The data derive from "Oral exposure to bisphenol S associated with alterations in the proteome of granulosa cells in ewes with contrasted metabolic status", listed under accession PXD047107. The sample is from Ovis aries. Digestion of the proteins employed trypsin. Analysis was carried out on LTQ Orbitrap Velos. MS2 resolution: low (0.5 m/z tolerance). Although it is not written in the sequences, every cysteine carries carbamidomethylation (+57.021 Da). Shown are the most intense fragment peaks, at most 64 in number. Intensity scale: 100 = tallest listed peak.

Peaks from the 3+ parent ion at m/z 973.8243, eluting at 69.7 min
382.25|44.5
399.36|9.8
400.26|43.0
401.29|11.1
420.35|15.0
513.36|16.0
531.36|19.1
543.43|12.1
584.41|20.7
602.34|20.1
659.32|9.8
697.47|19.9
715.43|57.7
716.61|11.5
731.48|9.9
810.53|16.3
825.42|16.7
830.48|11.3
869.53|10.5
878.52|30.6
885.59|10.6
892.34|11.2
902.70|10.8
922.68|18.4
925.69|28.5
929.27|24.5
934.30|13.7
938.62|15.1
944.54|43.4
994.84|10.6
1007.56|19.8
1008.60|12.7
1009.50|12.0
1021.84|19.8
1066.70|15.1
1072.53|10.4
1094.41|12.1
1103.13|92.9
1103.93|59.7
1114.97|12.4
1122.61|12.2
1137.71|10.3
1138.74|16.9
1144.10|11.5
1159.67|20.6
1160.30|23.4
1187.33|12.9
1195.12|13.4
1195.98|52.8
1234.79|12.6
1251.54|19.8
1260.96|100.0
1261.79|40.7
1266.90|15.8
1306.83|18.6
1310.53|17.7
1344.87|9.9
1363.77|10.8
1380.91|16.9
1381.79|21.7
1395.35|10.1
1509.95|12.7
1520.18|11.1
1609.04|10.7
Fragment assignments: y4 420.35, y9 1066.70, y10 +A 1137.71, y12 +NE 1380.91, y18^2 1021.84, y19^2 +Y 1103.13, y20^2 +I 1159.67, y21^2 +A 1195.12, y22^2 +M 1260.96, y23^2 +V 1310.53, b4 400.26, b5 +M 531.36, b6 +A 602.34, b7 +I 715.43, b8 +Y 878.52, b9 +E 1007.56, y12-17 1363.77, b4-18 382.25, b5-18 513.36, b6-18 584.41, b7-18 or b13-18^2 697.47, b4 isotope 401.29, b7 isotope 716.61, b9 isotope 1008.60
Top candidate: GDKVMAIYEGFTVQNEANKYQLSVSK
Certainty: 90%
Mods: none
Calculated mass: 2918.4484 Da
Precursor error: +0.9 ppm
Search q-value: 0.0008
Neutral mass: 2918.451 Da
Residues whose order the peaks leave open: G1-K3, G10-Q14, N15-E16, N18-L22, S23-K26